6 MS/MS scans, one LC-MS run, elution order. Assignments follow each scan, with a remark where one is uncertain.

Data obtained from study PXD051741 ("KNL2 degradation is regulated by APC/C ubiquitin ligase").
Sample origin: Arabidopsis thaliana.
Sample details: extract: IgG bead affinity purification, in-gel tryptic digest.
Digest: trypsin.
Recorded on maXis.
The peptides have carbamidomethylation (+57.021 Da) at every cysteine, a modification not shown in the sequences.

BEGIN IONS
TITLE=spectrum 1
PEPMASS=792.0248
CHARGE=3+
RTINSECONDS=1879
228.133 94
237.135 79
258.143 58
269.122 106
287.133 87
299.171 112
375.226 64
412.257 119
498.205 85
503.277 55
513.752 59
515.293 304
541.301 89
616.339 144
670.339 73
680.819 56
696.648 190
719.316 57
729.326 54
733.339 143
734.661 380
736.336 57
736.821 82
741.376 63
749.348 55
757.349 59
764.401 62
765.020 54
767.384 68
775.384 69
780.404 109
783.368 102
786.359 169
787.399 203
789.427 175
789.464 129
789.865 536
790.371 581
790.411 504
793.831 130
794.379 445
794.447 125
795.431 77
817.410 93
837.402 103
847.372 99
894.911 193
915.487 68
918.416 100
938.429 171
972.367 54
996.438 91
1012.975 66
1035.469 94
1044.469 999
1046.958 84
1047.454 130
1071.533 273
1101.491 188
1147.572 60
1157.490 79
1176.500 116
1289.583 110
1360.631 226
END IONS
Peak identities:
m/z 515.293: y5
m/z 616.339: y6
m/z 1147.572: y11
m/z 837.402: y17++
m/z 894.911: y18++
m/z 938.429: y19++
m/z 1044.469: y21++
m/z 696.648: y21+++
m/z 1101.491: y22++
m/z 734.661: y22+++
m/z 287.133: b3
m/z 1035.469: y21-H2O++
m/z 269.122: b3-H2O
Shortlist:
1. ATNPDSN(+0.98)GSSHGTGLDM(+15.99)VTPVSGR 90%

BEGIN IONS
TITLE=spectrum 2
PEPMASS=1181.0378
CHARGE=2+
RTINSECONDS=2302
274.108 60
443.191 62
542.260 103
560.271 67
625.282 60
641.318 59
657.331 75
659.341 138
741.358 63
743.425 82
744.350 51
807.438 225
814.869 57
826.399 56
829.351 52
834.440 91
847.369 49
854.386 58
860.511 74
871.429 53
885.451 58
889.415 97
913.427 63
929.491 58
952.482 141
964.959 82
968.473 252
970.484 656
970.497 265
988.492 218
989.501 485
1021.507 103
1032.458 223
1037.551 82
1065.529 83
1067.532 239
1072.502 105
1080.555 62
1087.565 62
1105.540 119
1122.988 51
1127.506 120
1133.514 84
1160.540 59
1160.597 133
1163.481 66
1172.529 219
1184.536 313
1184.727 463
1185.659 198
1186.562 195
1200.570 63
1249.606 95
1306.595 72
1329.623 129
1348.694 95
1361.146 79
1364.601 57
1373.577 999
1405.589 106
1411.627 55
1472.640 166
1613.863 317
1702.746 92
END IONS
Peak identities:
m/z 1032.458: y10
m/z 1373.577: y13
m/z 1472.640: y14
m/z 1702.746: y16
m/z 560.271: b6
m/z 659.341: b7
m/z 889.415: b9
m/z 988.492: b10
m/z 1200.570: b12
m/z 1329.623: b13
m/z 443.191: b5-H2O
m/z 542.260: b6-H2O
m/z 641.318: b7-H2O
m/z 871.429: b9-H2O
m/z 970.484: b10-H2O
m/z 1067.532: b11-H2O
m/z 1172.529: p-NH3++
Shortlist:
1. TTNGSVVETVPDEPN(+0.98)GDVSAESR 65%

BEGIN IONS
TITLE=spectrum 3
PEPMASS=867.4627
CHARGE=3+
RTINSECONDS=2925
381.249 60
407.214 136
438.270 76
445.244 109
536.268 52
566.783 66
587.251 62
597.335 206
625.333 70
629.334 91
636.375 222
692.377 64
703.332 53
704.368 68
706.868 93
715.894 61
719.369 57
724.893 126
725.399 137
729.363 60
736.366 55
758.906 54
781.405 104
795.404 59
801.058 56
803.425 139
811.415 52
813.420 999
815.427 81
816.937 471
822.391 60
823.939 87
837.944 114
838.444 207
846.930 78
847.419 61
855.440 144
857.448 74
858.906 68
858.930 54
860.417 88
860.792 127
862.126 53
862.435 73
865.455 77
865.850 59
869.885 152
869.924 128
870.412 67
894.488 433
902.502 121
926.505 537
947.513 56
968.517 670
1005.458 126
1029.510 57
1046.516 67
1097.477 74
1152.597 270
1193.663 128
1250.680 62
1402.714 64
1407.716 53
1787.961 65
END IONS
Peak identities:
m/z 629.334: y6
m/z 813.420: y8
m/z 407.214: y8++
m/z 926.505: y9
m/z 1193.663: y12
m/z 597.335: y12++
m/z 1250.680: y13
m/z 724.893: y15++
m/z 816.937: y17++
m/z 815.427: y26+++
m/z 855.440: b9
m/z 968.517: b10
m/z 1152.597: b12
m/z 625.333: b13++
m/z 1407.716: b15
m/z 704.368: b15++
m/z 781.405: b17++
m/z 837.944: b18++
m/z 1787.961: b19
m/z 894.488: b19++
m/z 795.404: y8-H2O
m/z 715.894: y15-H2O++
m/z 381.249: internal GILP
m/z 725.399: y15++ M+1
m/z 838.444: b18++ M+1
Shortlist:
1. RPSAN(+0.98)GTGILPSPTGPGILPSPAQGTR 40%
2. RPSAN(+0.98)GTGLLPSPTGPGILPSPAQGTR 40%

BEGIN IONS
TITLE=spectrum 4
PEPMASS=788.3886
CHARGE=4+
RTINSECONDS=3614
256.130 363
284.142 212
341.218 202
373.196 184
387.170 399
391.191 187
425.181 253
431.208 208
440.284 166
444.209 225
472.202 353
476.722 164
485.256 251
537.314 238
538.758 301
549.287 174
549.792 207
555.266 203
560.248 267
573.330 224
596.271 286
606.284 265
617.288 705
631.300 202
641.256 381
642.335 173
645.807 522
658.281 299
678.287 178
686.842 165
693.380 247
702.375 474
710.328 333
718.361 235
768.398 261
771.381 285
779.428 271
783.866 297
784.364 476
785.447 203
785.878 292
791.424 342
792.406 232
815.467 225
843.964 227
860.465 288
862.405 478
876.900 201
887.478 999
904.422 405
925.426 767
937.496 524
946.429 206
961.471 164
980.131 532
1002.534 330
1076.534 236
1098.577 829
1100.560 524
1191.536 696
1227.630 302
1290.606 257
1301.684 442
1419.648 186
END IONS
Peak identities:
m/z 391.191: y3
m/z 538.758: y9++
m/z 1191.536: y10
m/z 596.271: y10++
m/z 1290.606: y11
m/z 645.807: y11++
m/z 1419.648: y12
m/z 710.328: y12++
m/z 783.866: y13++
m/z 876.900: y14++
m/z 925.426: y15++
m/z 617.288: y15+++
m/z 904.422: y23+++
m/z 980.131: y26+++
m/z 341.218: b4
m/z 440.284: b5
m/z 1301.684: b13
m/z 642.335: b13-H2O++
m/z 431.208: internal PWF
m/z 560.248: internal PWFE
m/z 784.364: y13++ M+1
Shortlist:
1. VLGAVPHDLGINDPWFEVN(+0.98)GYTLHNTDR 80%
2. VLGAVPHDLGINDPWFEVNGYTLHN(+0.98)TDR 5%

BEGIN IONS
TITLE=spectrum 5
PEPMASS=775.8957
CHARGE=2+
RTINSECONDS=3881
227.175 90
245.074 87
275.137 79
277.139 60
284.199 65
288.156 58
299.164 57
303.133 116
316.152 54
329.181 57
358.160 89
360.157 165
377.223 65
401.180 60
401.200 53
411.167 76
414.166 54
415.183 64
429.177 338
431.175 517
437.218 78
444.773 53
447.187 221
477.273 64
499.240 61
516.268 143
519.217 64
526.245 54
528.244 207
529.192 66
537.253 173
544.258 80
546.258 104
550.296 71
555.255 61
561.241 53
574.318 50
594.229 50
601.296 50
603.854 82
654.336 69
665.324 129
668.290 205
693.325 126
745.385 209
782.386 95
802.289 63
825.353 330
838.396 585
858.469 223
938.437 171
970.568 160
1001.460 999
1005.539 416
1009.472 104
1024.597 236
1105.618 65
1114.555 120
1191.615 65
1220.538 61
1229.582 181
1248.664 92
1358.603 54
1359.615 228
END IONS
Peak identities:
m/z 574.318: y5
m/z 745.385: y7
m/z 858.469: y8
m/z 1005.539: y9
m/z 1191.615: y11
m/z 1248.664: y12
m/z 303.133: b2
m/z 360.157: b3
m/z 447.187: b4
m/z 546.258: b5
m/z 693.325: b6
m/z 1220.538: b11
m/z 429.177: b4-H2O
m/z 528.244: b5-H2O
m/z 275.137: a2
Shortlist:
1. (+26.02)-EFGSVFLGNENLAK 90%

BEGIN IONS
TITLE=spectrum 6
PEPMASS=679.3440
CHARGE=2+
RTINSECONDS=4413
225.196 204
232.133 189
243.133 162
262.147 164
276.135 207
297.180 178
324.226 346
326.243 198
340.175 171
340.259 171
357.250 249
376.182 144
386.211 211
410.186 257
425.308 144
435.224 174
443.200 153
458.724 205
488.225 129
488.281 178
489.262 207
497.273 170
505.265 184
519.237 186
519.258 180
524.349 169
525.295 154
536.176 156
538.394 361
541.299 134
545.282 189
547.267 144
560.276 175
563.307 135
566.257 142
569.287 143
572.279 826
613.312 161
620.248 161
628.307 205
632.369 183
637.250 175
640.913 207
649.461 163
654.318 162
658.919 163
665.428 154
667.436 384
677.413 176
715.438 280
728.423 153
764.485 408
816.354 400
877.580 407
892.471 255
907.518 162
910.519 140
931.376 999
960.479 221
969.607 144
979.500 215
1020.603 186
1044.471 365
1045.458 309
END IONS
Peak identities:
m/z 232.133: y2
m/z 654.318: y5
m/z 435.224: b4
Shortlist:
1. FSISPTAFFQVN 45%